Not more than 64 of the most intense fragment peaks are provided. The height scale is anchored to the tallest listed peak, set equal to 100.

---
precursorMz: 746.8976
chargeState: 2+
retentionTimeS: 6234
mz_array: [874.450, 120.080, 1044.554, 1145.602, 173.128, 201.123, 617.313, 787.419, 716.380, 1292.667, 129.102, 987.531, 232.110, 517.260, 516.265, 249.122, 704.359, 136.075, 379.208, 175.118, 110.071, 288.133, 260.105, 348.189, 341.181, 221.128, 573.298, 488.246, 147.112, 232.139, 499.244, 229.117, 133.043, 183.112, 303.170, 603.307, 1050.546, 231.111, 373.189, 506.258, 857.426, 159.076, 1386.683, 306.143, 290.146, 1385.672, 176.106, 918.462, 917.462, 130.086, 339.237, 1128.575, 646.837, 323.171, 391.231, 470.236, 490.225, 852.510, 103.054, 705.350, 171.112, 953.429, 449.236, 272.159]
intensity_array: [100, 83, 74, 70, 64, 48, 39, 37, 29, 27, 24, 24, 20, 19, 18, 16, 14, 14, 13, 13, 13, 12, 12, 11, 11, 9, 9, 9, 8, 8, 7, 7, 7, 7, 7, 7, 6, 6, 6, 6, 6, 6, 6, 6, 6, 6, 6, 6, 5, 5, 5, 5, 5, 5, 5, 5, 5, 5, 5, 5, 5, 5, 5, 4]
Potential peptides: {"SLFTGLSAVTHFGR": "near certain, 99%"}
PTMs: none; Elemental formula: C68H105N19O19; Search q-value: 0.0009; From protein: DUOX (MEDL_49121, A0A8S3TS27); Protein positions: 983-996; Precursor neutral mass: 1491.781 Da
Peak labels: imm. H at 110.071, imm. F at 120.080, int. TG at 159.076, int. GL at 171.112, a2 at 173.128, y1 at 175.118, b2-H2O at 183.112, b2 at 201.123, int. FT-CO at 221.128, int. FT-H2O at 231.111, y2 at 232.139, int. FT at 249.122, int. TGL at 272.159, int. FTG-H2O at 288.133, int. FTG at 306.143, b3 at 348.189, y3 at 379.208, b4 at 449.236, b5-H2O at 488.246, y4-NH3 at 499.244, b5 at 506.258, y4 at 516.265, y11²⁺ at 573.298, y5 at 617.313, y12²⁺ at 646.837, y6 at 716.380, y7 at 787.419, y8-NH3 at 857.426, y8 at 874.450, y9 at 987.531, y10 at 1044.554, y11-NH3 at 1128.575, y11 at 1145.602, y12 at 1292.667

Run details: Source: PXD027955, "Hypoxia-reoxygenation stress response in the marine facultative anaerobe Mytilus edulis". The sample analysed here came from Mytilus edulis. The peptides come from proteins digested with trypsin. Instrument: Q Exactive.